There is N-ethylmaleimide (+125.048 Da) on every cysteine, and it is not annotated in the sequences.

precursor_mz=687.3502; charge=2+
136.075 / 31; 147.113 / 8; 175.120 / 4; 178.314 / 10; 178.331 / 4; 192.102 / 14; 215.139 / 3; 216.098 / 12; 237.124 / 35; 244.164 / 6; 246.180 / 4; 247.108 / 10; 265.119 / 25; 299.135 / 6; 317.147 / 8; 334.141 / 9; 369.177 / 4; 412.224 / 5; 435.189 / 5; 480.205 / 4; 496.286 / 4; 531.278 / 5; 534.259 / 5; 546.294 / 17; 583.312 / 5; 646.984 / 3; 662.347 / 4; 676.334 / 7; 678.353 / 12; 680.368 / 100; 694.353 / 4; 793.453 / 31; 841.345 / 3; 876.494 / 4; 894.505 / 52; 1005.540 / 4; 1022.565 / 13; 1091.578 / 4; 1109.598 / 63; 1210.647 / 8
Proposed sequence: YTSQTLPSSYVK
Chance of being right: 0.99
Mods: none; Chemical formula: C62H96N14O21; Theoretical neutral mass: 1372.6874 Da; Cleavages seen: 10 of 11; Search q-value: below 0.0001; Neutral mass: 1372.686 Da; Specificity: one end was not made by the enzyme; Order not fixed by the main ion series: S9-Y10
Labelled peaks:
* 136.075 = immonium Y
* 147.113 = y1
* 215.139 = internal TL
* 237.124 = a2
* 246.180 = y2
* 247.108 = b2-H2O
* 265.119 = b2
* 317.147 = internal TSQ
* 334.141 = b3-H2O
* 435.189 = internal PSSY
* 480.205 = b4
* 496.286 = y4
* 534.259 = internal PSSYV
* 546.294 = y10-H2O++
* 583.312 = y5
* 662.347 = y6-H2O
* 676.334 = b6-H2O
* 678.353 = precursor-H2O++
* 680.368 = y6
* 694.353 = b6
* 793.453 = y7
* 876.494 = y8-H2O
* 894.505 = y8
* 1005.540 = y9-NH3
* 1022.565 = y9
* 1091.578 = y10-H2O
* 1109.598 = y10
* 1210.647 = y11

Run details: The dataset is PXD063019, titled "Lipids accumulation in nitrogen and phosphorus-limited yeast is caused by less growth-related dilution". Species in the dataset: Yarrowia lipolytica and Rhodotorula toruloides. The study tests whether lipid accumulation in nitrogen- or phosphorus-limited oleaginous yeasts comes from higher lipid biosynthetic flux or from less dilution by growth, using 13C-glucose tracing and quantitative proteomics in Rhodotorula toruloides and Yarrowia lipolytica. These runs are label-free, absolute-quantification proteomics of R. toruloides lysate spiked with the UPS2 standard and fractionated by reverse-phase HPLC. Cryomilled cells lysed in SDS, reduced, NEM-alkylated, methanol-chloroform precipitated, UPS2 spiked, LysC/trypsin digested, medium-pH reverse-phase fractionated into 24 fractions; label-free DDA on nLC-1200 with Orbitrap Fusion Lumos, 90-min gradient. Sample conditions: strain: IFO0880; material: cells; method: label-free data-dependent acquisition, Orbitrap Fusion Lumos. For digestion, trypsin was used. MS/MS fragmentation: HCD.